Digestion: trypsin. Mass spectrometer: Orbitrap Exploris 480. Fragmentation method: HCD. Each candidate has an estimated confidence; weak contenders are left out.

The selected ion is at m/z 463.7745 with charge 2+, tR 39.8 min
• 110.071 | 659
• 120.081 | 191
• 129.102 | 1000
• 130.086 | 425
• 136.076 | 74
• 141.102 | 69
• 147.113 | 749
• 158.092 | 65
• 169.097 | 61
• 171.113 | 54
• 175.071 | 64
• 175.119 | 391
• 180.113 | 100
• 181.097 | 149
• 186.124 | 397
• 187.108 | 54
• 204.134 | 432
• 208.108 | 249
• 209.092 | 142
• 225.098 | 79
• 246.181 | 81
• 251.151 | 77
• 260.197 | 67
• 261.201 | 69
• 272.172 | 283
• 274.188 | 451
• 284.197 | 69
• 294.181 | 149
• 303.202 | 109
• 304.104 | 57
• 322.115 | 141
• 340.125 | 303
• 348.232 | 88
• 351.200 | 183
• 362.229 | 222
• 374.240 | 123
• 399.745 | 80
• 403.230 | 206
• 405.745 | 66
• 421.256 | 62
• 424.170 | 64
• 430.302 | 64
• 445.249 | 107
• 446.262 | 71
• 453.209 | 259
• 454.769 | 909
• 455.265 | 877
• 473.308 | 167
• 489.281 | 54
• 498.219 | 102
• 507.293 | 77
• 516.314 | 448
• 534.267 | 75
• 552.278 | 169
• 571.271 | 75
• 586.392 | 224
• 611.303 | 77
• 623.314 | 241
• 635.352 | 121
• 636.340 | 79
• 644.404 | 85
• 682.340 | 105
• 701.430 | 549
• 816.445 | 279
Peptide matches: {"QPGKLEVR": "99%"}
Modified residues: none; Formula: C40H71N13O12; Explained intensity: 35%; Cleavages seen: 7 of 7; Neutral mass: 925.534 Da
Peaks accounted for:
| m/z | ion |
|---|---|
| 454.769 | p-18^2 |
| 455.265 | p-17^2 |
| 701.430 | y6 |
| 274.188 | y2 |
| 516.314 | y4 |
| 175.119 | y1 |
| 208.108 | b2-18 |
| 403.230 | y3 |
| 209.092 | b2-17 |
| 635.352 | b6-18 |
| 644.404 | y5 |
| 399.745 | y7^2 |
| 636.340 | b6-17 |
| 507.293 | b5-17 |
| 158.092 | y1-17 |